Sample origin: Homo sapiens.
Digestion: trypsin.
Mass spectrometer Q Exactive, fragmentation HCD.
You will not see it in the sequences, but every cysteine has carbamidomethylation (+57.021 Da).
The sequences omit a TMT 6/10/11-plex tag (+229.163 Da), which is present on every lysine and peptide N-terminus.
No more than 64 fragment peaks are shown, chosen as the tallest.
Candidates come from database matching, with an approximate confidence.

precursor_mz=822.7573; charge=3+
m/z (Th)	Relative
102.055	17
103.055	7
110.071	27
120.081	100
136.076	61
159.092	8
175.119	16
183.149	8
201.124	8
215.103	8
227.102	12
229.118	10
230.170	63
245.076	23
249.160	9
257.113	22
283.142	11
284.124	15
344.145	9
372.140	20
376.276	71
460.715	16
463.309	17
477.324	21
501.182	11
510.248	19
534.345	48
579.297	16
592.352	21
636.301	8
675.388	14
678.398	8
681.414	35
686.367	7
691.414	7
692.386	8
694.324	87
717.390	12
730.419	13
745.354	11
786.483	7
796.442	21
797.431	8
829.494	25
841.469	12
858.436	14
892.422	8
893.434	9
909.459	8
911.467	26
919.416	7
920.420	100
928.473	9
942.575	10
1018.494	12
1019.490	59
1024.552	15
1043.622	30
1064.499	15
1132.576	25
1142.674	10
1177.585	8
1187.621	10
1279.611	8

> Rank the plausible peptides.
- YADDPEVLFYLDDFGTK (firm, 99%)

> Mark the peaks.
ion	m/z
b6	920.420
immonium F	120.081
b4	694.324
y1	376.276
cleaved tag	230.170
immonium Y	136.076
b7	1019.490
y3	534.345
y4	681.414
y6	911.467
b8	1132.576
y2	477.324
y5	796.442
immonium E	102.055
b3	579.297
y7	1024.552
int(PE)	227.102
y8	1187.621
int(EV)	229.118
int(LDD)	344.145
a6	892.422
int(EV-CO)	201.124

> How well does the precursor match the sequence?
Against the calculated m/z of 822.7542, the error is +3.8 ppm.

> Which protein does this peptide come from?
Collagen alpha-6(VI) chain (COL6A6, A6NMZ7), residues 853 to 869.

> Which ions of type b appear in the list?
b3, b4, b6, b7 and b8.